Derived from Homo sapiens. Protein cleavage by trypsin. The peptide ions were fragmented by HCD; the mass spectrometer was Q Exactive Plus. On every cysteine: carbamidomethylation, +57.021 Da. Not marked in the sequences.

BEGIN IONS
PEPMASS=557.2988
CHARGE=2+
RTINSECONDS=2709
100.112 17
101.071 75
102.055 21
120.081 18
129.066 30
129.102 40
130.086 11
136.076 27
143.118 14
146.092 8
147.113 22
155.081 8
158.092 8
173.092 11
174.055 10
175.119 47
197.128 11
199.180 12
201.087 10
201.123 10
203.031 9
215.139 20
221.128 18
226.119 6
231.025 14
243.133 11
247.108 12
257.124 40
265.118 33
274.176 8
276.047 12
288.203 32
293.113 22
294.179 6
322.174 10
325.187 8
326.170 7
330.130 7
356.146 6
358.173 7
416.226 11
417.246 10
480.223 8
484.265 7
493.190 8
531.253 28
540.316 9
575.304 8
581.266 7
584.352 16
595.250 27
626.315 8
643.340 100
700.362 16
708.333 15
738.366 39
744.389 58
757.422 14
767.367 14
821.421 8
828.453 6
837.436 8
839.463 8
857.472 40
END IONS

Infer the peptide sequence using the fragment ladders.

The uncharged mass of the precursor at m/z 557.2988 (2+) is 1112.583 Da.

y series (read from the C-terminus; start 19.018, water plus a proton):
y1 175.119: +156.101 = R
y2 288.203: +113.084 = L/I
y3 417.246: +129.043 = E
y5 643.340: +226.094 = maybe E + P; order not shown
y6 744.389: +101.049 = T
y7 857.472: +113.083 = L/I
What remains between the final y ion and the whole peptide (MH+)? 256.12 = tentatively Q + Q

b ions read from the N-terminal end; the starting point is a proton (1.007):
b 129.066: +128.059 = maybe Q, or A + G; order not shown
b 257.124: +128.058 = Q

Partial sequence: [128.059 Da]QLT[226.094 Da]ELR. Any L could be I.

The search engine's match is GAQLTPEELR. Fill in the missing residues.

Gap 128.059 -> GA (128.059)
Gap 226.094 -> PE (226.095)
Peptide mass: 1112.583 Da (calculated).

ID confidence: almost certain, 99%
Peak assignments:
175.119  y(1)
288.203  y(2)
417.246  y(3)
643.340  y(5)
322.174  y(5)²⁺
744.389  y(6)
857.472  y(7)
129.066  b(2)
257.124  b(3)
158.092  y(1)-NH3
626.315  y(5)-NH3
839.463  y(7)-H2O
484.265  y(8)-H2O²⁺
101.071  a(2)
197.128  internal LT-H2O
215.139  internal LT
243.133  internal EL
356.146  internal PEE
102.055  immonium E